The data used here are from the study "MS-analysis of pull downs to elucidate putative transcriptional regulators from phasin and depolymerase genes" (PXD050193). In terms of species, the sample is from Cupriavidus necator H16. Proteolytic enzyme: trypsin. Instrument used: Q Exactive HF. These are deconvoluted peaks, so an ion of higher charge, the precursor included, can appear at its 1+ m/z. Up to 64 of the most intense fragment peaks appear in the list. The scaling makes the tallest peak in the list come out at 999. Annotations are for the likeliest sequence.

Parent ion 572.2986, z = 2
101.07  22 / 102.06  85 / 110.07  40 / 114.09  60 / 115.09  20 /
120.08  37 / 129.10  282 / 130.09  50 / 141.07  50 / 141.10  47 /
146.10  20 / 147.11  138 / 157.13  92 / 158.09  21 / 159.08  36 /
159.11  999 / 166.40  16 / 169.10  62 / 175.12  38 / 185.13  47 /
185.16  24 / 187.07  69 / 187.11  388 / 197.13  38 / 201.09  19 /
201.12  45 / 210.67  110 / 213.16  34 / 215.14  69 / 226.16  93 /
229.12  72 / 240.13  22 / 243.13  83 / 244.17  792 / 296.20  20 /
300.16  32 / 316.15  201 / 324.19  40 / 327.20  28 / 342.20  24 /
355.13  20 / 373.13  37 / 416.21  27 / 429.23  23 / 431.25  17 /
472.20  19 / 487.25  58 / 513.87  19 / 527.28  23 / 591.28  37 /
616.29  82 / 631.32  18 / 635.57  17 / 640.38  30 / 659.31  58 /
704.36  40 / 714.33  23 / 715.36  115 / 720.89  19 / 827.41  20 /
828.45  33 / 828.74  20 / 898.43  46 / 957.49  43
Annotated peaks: [(102.06, "immonium E"), (129.10, "y1-H2O"), (130.09, "y1-NH3"), (147.11, "y1"), (159.11, "a2"), (169.10, "b2-H2O"), (185.16, "LV-CO internal"), (187.11, "b2"), (201.09, "EA internal"), (201.12, "VE-CO internal"), (213.16, "LV internal"), (215.14, "EL-CO internal"), (226.16, "y2-H2O"), (229.12, "VE internal"), (243.13, "EL internal"), (244.17, "y2"), (300.16, "VEA internal"), (316.15, "b3"), (324.19, "VEL-H2O internal"), (342.20, "VEL internal"), (373.13, "EAGD internal"), (416.21, "y4"), (429.23, "b4"), (487.25, "y5"), (616.29, "y6"), (715.36, "y7"), (828.45, "y8"), (957.49, "y9")]
Leading candidate: SVELVEAGDPK
Conf.: 0.99
Modifications: none
Mass error: +0.6 ppm
Bond coverage: 8 of 10
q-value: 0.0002
Source protein: RNA-binding protein (H16_A0668, Q0KDV5)
Residues: 29-39
Observed mass: 1142.583 Da